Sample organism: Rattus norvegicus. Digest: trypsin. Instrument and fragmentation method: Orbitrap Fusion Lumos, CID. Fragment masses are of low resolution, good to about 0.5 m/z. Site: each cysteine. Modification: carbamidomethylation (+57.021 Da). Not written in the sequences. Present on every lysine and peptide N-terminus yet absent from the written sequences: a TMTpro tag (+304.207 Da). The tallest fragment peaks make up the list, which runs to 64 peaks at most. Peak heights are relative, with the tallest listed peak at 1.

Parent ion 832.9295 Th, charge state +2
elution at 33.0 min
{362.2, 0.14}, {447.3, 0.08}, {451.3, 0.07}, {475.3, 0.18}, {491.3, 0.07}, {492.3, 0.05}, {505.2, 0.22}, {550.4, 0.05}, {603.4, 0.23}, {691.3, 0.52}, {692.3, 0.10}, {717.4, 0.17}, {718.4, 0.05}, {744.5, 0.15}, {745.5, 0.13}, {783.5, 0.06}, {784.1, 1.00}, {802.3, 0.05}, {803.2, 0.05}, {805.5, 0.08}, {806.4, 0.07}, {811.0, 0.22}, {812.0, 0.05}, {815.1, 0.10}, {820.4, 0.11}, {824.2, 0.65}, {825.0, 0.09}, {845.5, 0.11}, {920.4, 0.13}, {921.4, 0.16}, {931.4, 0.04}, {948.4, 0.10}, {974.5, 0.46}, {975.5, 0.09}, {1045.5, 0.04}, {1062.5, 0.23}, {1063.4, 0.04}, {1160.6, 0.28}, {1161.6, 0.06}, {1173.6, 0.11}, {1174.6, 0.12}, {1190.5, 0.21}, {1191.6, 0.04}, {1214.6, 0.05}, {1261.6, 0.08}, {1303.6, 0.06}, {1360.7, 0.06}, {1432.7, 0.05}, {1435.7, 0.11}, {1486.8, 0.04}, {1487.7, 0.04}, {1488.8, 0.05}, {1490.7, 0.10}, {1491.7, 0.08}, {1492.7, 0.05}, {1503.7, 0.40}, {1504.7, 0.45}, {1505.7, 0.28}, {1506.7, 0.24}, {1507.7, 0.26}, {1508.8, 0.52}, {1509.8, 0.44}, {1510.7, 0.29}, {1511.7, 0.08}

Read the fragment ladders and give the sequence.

The precursor at m/z 832.9295 with charge 2+ has a neutral mass of 1663.844 Da.

The y series goes from the C-terminus, and its starting value is water plus a proton (19.018):
y? 505.2: +486.2 = a gap, not read here
y? 691.3: +186.1 = a gap, perhaps W, or A + D, or E + G, or S + V
y? 820.4: +129.1 = E
y? 948.4: +128.0 = Q
y? 1062.5: +114.1 = N
y? 1190.5: +128.0 = Q
y? 1303.6: +113.1 = L/I
Delta mass, final y ion to intact peptide (MH+): 361.3 = G with the terminal +304.21

Starting from a proton (1.007), the b series reads from the N-terminus:
b1 362.2: +361.2 = G with the terminal +304.21
b2 475.3: +113.1 = L/I
b3 603.4: +128.1 = Q
b4 717.4: +114.0 = N
b5 845.5: +128.1 = Q
b6 974.5: +129.0 = E
b? 1160.6: +186.1 = a gap, perhaps W, or A + D, or E + G, or S + V
b? 1261.6: +101.0 = T
b? 1490.7: +229.1 = a gap, perhaps D + N, or Q + T
From the last b ion up to MH+ less water: 156.1 = R

Sequence with mass gaps: GLQNQE[gap 186.1]T[gap 229.1]R. Mass does not tell L from I, so L stands for either.

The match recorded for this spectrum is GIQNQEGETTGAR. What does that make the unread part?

186.1 Da is GE, whose residues add up to 186.064.
229.1 Da is TGA, whose residues add up to 229.106.
Calculated mass 1663.845 Da; observed 1663.844 Da.

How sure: firm, 99%
Fragment matches: b1 362.2, a2 447.3, b2 475.3, y5 505.2, b3 603.4, y7 691.3, y7 isotope 692.3, b4 717.4, b4 isotope 718.4, y8-H2O 802.3, y8 820.4, precursor-H2O^2+ 824.2, b5 845.5, y9-NH3 931.4, y9 948.4, b6 974.5, b6 isotope 975.5, y10-NH3 1045.5, y10 1062.5, y10 isotope 1063.4, b8 1160.6, b8 isotope 1161.6, y11-NH3 1173.6, y11 1190.5, y11 isotope 1191.6, b9 1261.6, y12 1303.6, b12 1490.7, b12 isotope 1491.7